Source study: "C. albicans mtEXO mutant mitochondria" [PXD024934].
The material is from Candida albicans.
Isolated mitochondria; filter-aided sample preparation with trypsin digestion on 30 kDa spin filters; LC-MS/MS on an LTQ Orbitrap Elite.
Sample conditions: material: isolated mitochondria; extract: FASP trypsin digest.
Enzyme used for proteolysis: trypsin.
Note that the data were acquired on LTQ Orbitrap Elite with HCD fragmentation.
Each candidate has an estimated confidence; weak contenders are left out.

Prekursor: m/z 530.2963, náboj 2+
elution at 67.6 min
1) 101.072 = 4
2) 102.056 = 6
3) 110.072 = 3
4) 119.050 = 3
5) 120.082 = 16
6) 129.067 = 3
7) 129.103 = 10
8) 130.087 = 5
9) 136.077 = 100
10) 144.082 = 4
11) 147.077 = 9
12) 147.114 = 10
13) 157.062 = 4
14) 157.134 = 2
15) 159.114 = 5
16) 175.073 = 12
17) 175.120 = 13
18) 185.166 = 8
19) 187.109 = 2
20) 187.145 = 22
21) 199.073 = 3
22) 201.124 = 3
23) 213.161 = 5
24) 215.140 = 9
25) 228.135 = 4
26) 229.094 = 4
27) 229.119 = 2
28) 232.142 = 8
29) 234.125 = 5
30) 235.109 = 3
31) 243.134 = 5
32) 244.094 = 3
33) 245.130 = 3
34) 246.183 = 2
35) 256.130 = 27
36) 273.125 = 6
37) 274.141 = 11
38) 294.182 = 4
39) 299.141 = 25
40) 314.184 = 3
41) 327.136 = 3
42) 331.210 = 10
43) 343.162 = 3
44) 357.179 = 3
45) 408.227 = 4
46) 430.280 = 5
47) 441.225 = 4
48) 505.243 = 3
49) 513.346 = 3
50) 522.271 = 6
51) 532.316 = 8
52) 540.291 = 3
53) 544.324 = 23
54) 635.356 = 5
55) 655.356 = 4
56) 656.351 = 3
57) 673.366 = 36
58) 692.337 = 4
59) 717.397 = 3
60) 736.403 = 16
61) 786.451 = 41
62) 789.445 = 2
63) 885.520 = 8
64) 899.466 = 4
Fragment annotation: 102.056: Imm-E; 147.077: a2; 157.062: b2-H2O; 175.073: b2; 175.120: y1; 232.142: y2; 256.130: b3-H2O; 274.141: b3; 314.184: y3-NH3; 331.210: y3; 343.162: int(ENV); 357.179: int(LEN); 430.280: y4; 544.324: y5; 655.356: y6-H2O; 673.366: y6; 786.451: y7; 885.520: y8
Putative peptide: SSVLENVVGR 99%
Chemical formula: C44H78N14O16 | Calculated mass: 1058.5720 Da | Bonds covered: 8 of 9 | Protein: Vacuolar protein sorting-associated protein 1 (VPS1, A0A1D8PN45) | Residues: 43-52 | Organism: Candida albicans | Observed mass: 1058.578 Da